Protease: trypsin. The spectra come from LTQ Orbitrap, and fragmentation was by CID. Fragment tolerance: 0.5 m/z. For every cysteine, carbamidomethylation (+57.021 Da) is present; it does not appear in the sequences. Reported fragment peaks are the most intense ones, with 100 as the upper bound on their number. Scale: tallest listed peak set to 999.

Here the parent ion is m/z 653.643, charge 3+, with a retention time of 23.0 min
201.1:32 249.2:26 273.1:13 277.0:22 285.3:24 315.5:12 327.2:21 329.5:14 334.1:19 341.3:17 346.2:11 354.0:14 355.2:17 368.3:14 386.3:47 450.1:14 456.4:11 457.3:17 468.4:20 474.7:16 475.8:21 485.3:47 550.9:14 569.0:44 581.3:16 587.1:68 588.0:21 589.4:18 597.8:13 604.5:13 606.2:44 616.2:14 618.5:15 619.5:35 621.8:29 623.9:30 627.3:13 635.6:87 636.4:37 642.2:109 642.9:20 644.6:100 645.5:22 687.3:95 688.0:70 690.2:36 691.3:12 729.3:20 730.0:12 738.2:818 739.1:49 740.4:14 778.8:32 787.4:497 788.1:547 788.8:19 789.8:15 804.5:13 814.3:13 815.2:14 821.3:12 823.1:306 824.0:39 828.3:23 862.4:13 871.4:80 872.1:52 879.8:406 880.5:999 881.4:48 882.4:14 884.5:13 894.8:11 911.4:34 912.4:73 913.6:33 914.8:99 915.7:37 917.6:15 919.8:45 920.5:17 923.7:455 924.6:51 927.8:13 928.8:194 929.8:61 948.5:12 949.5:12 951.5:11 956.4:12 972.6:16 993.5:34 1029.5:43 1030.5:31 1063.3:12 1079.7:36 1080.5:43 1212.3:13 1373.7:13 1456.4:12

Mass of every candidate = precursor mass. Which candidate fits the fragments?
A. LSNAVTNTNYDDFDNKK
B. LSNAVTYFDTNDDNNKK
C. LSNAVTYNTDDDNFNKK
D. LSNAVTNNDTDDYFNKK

The answer is LSNAVTYFDTNDDNNKK, option B. Matching b and y ions: 13 for A, 17 for B, 14 for C and 14 for D.

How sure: 0.99
Explained peaks: 201.1 b2, 386.3 b4, 587.1 y15^3, 687.3 y11^2, 738.2 y12^2, 787.4 y13^2, 823.1 y14^2, 879.8 y15^2, 914.8 y16-H2O^2 or y16-NH3^2, 923.7 y16^2, 993.5 b9-H2O